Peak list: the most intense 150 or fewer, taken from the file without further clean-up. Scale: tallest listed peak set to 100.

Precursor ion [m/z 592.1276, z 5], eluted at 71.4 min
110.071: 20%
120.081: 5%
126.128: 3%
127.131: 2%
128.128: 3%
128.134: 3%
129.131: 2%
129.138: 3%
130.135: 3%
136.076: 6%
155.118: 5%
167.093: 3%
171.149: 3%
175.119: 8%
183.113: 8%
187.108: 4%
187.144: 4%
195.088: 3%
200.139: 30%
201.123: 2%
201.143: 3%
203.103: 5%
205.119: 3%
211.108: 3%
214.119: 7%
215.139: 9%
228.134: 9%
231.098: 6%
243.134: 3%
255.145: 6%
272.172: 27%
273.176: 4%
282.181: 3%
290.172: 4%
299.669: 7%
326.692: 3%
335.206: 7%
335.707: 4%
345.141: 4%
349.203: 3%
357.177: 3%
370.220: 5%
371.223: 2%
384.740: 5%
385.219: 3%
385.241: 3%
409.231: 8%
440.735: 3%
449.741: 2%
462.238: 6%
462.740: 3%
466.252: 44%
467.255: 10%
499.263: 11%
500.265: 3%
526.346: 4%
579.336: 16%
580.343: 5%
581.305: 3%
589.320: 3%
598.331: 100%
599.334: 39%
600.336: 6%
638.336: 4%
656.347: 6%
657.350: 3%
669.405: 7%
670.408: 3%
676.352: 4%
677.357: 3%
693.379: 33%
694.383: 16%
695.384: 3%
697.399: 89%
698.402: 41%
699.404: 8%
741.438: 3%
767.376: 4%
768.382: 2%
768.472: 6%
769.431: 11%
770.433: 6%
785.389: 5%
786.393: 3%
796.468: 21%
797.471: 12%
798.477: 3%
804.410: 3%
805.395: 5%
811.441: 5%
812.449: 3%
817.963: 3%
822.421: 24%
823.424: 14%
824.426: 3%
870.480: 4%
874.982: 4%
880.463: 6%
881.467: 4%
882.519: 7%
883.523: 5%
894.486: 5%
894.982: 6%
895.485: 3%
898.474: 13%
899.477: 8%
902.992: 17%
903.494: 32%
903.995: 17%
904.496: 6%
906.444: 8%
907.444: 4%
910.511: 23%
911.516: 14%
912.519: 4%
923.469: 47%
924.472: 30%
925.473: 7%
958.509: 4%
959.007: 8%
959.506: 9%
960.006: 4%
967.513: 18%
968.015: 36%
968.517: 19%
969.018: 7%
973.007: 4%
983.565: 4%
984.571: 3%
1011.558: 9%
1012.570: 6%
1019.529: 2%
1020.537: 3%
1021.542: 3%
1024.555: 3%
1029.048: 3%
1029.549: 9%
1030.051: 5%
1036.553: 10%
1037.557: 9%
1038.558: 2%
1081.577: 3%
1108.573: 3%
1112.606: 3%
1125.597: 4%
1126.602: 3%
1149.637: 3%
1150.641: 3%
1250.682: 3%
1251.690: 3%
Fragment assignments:
y1	175.119
y2	272.172
y3	409.231
y3++	205.119
y4	466.252
y5	579.336
y5++	290.172
y6	693.379
y7	822.421
y8	923.469
y8++	462.238
y9	1036.553
y10	1149.637
y11	1250.682
y16++	902.992
y17++	967.513
b2	214.119
b3	370.220
b5	598.331
b5++	299.669
b6	697.399
b6++	349.203
b7	796.468
b8	910.511
y2-NH3	255.145
y6-NH3	676.352
y7-H2O	804.410
y7-NH3	805.395
y8-NH3	906.444
y9-NH3	1019.529
y16-NH3++	894.486
y17-H2O++	958.509
y17-NH3++	959.007
b5-NH3	581.305
a6	669.405
a7	768.472
a8	882.519
internal GH-CO	167.093
internal VT-H2O	183.113
internal TL-CO	187.144
internal GH	195.088
internal NL-CO	200.139
internal VT	201.123
internal TE-CO	203.103
internal TL	215.139
internal NL	228.134
internal TE	231.098
internal LE	243.134
internal TEN	345.141
internal NLE	357.177
internal RID	385.219
internal NRID	499.263
imm(H)	110.071
internal NL-CO M+1	201.143
y2 M+1	273.176
b3 M+1	371.223
y8++ M+1	462.740
y4 M+1	467.255
internal NRID M+1	500.265
y5 M+1	580.343
b5 M+1	599.334
b5 M+2	600.336
a6 M+1	670.408
y6-NH3 M+1	677.357
y6 M+1	694.383
y6 M+2	695.384
b6 M+1	698.402
b6 M+2	699.404
b7 M+1	797.471
b7 M+2	798.477
y7 M+1	823.424
y7 M+2	824.426
a8 M+1	883.523
y16-NH3++ M+1	894.982
y16-NH3++ M+2	895.485
y16++ M+1	903.494
y16++ M+2	903.995
y16++ M+3	904.496
y8-NH3 M+1	907.444
b8 M+1	911.516
b8 M+2	912.519
y8 M+1	924.472
y8 M+2	925.473
y17-NH3++ M+1	959.506
y17-NH3++ M+2	960.006
y17++ M+1	968.015
y17++ M+2	968.517
y17++ M+3	969.018
y9-NH3 M+1	1020.537
y9-NH3 M+2	1021.542
y9 M+1	1037.557
y9 M+2	1038.558
y10 M+1	1150.641
y11 M+1	1251.690
Putative peptide: VNRIDVVNLEGNQRVTLITENLGHPR (0.99)
Elemental formula: C126H214N42O40
Monoisotopic mass: 2955.6002 Da
Mass error: +0.5 ppm
Share of listed intensity explained: 82%
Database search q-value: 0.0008
Protein: Low-density lipoprotein receptor-related protein 2 (Lrp2, A2ARV4)
Protein positions: 487-512
Organism: Mus musculus
Neutral mass: 2955.602 Da

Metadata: The study's record names Acyrthosiphon pisum and Mus musculus. Digested with trypsin. Frag. method: HCD.